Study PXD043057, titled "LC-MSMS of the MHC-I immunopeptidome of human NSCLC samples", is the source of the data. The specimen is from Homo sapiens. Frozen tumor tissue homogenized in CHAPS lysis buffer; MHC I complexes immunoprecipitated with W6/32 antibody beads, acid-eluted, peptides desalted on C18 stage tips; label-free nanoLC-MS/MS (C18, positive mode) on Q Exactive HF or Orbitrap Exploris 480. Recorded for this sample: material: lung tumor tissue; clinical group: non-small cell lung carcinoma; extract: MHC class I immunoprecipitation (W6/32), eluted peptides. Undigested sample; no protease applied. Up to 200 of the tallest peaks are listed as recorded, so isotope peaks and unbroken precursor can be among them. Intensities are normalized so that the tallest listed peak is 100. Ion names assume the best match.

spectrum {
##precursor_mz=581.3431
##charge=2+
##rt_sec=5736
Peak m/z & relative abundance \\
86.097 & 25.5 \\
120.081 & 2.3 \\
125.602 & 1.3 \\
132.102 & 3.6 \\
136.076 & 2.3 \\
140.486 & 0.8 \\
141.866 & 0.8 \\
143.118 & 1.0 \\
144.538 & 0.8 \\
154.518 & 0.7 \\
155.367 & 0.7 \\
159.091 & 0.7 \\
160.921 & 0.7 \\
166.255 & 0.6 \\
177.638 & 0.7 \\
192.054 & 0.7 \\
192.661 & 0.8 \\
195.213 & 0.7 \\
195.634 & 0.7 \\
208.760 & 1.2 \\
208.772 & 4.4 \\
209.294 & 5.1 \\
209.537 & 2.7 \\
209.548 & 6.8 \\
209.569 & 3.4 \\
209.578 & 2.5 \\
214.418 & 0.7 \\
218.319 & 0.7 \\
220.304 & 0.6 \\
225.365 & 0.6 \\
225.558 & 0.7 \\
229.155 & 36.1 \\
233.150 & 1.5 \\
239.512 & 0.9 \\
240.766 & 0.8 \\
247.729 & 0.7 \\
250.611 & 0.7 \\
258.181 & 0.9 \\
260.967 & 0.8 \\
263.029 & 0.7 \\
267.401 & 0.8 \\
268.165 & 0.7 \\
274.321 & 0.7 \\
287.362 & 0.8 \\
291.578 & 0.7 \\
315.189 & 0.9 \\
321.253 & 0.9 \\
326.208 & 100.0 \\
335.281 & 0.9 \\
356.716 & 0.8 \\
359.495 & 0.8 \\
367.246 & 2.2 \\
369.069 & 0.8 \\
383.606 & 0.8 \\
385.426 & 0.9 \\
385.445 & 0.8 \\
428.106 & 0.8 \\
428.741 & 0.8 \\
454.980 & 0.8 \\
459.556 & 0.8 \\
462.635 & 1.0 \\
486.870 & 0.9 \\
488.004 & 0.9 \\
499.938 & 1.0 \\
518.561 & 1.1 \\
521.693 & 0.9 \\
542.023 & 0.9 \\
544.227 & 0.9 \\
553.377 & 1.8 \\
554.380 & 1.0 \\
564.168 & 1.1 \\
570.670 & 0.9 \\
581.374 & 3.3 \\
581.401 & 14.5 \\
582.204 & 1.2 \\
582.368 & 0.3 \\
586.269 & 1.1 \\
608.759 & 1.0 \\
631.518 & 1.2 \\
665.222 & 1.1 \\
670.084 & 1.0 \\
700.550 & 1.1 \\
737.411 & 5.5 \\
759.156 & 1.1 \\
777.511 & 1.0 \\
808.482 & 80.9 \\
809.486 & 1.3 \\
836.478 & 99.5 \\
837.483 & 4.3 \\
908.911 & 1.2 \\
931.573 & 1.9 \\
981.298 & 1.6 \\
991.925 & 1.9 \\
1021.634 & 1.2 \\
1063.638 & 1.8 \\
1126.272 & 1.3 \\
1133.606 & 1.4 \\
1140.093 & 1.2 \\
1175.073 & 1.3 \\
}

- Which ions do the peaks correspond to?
  132.102 -> y1 +L; 229.155 -> y2 +P; 326.208 -> y3 +P; 367.246 -> b3 +LPR; 737.411 -> b6 +PWS; 836.478 -> b7 +V; 808.482 -> a7; 86.097 -> L/I immonium; 159.091 -> W immonium; 809.486 -> a7 isotope; 837.483 -> b7 isotope

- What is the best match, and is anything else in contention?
  LPRPWSVPPL
ID confidence: 98%